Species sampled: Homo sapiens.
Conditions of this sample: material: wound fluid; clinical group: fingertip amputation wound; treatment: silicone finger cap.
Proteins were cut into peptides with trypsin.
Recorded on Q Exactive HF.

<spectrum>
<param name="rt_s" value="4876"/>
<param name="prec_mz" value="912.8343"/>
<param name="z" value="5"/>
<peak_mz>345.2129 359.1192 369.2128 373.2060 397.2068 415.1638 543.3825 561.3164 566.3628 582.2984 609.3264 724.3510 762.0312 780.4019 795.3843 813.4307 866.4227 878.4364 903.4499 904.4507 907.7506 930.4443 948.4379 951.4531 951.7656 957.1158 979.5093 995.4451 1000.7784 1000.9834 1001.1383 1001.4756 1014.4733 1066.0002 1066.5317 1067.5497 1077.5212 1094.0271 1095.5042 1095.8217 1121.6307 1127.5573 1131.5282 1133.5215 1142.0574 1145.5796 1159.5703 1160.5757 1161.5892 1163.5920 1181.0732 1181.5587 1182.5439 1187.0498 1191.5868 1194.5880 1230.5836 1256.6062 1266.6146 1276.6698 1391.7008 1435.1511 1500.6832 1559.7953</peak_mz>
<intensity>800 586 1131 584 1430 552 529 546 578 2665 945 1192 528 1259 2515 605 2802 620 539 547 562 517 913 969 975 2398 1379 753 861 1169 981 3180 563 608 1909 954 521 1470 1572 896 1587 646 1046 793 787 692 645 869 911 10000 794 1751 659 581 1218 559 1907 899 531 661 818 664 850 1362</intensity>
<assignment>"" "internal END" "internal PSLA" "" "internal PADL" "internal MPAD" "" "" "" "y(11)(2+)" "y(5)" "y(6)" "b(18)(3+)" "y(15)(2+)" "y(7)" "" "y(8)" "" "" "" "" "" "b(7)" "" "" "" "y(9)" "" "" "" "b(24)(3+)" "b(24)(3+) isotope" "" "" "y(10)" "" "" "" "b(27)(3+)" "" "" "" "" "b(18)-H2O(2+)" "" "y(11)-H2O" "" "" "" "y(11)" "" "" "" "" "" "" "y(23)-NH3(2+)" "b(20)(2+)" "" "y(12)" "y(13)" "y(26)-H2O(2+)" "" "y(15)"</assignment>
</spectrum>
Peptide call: LKEC(+57.02)C(+57.02)EKPLLEK(+58.01)SHC(+57.02)IAEVENDEMPADLPSLAADFVESK - 20%; or LK(+58.01)EC(+57.02)C(+57.02)EKPLLEKSHC(+57.02)IAEVENDEMPADLPSLAADFVESK - 5%; or LKEC(+57.02)C(+57.02)EK(+58.01)PLLEKSHC(+57.02)IAEVENDEMPADLPSLAADFVESK - 5%; or anything else - 70%
Precursor neutral mass: 4559.135 Da